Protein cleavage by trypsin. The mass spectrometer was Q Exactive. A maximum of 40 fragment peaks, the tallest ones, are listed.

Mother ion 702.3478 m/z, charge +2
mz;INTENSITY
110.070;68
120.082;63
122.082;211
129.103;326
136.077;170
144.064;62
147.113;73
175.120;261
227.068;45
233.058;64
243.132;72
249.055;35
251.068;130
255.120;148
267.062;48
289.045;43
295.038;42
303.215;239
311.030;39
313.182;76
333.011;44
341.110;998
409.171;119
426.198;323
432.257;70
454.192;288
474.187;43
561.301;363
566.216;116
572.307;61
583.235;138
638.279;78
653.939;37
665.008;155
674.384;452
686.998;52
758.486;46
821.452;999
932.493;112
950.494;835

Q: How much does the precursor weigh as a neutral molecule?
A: Take the m/z, subtract 1.00728, multiply what remains by 2, and you get 1402.681 Da.

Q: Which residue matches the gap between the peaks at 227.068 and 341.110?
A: The gap comes to 114.042. The residue that fits is asparagine (N), residue mass 114.043.

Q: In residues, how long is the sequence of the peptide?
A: 11 residues in total.

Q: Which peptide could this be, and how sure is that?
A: [Gln->pyro-Glu]-QDNLEFLEEKR (0.90)

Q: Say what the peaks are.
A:
175.12: y1
303.22: y2
432.26: y3
561.30: y4
674.38: y5
821.45: y6
950.49: y7
227.07: b2
341.11: b3
454.19: b4
583.24: b5
932.49: y7-H2O
566.22: b5-NH3
426.20: a4
243.13: int LE
120.08: imm(F)

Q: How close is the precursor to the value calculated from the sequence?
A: That is an error of +5.8 ppm, since the calculated m/z is 702.3437.